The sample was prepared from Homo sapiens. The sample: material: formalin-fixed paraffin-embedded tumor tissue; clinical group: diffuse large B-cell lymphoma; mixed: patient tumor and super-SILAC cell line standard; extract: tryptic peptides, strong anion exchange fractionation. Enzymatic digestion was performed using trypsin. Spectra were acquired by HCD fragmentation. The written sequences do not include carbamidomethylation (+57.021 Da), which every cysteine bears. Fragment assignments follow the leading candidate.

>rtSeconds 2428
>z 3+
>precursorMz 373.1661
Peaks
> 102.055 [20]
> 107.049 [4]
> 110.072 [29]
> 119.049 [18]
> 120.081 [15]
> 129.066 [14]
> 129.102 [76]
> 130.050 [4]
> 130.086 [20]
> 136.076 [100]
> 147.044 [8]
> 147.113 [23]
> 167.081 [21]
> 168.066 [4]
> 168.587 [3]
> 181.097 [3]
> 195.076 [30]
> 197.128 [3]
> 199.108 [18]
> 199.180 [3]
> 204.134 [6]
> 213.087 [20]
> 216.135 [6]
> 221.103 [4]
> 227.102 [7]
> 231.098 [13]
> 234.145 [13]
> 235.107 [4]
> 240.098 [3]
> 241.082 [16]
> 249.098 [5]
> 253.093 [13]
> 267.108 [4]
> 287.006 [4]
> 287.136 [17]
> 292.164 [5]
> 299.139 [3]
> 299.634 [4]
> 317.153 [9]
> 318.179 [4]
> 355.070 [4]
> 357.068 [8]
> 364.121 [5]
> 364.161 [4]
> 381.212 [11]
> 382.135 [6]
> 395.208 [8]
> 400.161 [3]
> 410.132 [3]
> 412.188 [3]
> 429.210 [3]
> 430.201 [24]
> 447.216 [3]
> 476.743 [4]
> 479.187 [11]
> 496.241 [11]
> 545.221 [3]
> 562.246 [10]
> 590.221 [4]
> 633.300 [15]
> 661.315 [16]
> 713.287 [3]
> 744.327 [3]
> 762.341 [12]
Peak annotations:
| m/z | ion |
|---|---|
| 129.102 | y1-H2O |
| 110.072 | Imm-H |
| 430.201 | y7++ |
| 147.113 | y1 |
| 102.055 | a1 |
| 130.086 | y1-NH3 |
| 287.136 | y7+++ |
| 241.082 | b2-H2O |
| 633.300 | y5 |
| 120.081 | Imm-F |
| 234.145 | y2 |
| 231.098 | a2 |
| 762.341 | y6 |
| 496.241 | y4 |
| 479.187 | int. PEHD |
| 381.212 | y3 |
| 317.153 | y5++ |
| 382.135 | int. EHD |
| 216.135 | y2-H2O |
| 364.161 | int. PEH |
| 400.161 | int. HDF |
| 744.327 | y6-H2O |
| 713.287 | int. PEHDFS |
Best match: EEPEHDFSK
Estimated probability: 99%
Molecular formula: C48H68N12O19; Explained intensity: 48%; Backbone bonds with an ion: 7 of 8; Taxon: Homo sapiens; Stretches of unproven order: none